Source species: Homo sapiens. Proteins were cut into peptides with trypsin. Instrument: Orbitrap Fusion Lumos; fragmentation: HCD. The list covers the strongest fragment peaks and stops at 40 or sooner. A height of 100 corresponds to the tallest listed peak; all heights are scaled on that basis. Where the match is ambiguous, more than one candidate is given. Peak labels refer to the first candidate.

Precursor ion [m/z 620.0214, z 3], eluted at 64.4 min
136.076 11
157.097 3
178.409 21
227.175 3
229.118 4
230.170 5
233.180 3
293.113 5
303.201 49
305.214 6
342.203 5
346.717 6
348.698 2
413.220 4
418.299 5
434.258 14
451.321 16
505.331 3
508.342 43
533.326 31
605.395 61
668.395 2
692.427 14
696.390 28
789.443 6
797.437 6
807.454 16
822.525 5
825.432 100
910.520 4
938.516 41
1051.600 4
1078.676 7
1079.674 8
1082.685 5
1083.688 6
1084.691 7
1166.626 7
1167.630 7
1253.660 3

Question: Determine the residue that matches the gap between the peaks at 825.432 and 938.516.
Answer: A gap of 113.084 fits leucine or isoleucine (L/I), residue mass 113.084.

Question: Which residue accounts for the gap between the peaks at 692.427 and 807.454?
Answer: The gap amounts to 115.027; the matching residue is aspartate (D) at residue mass 115.027.

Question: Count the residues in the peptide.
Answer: Residues: 11.

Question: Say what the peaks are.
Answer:
* 451.321 = y1
* 508.342 = y2
* 605.395 = y3
* 303.201 = y3++
* 692.427 = y4
* 346.717 = y4++
* 807.454 = y5
* 434.258 = b1
* 533.326 = b2
* 696.390 = b3
* 825.432 = b4
* 938.516 = b5
* 1051.600 = b6
* 1166.626 = b7
* 1253.660 = b8
* 789.443 = y5-H2O
* 505.331 = a2
* 668.395 = a3
* 797.437 = a4
* 910.520 = a5
* 227.175 = LL internal
* 229.118 = LD internal
* 293.113 = YE internal
* 342.203 = LLD internal
* 136.076 = Y immonium
* 305.214 = whole tag
* 1167.630 = b7 13C

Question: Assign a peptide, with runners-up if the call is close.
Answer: (tmtpro)-EVYELLDSPGK(tmtpro) - 0.99

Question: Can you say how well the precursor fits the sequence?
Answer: The theoretical value, m/z 620.0200, yields a relative error of +2.3 ppm.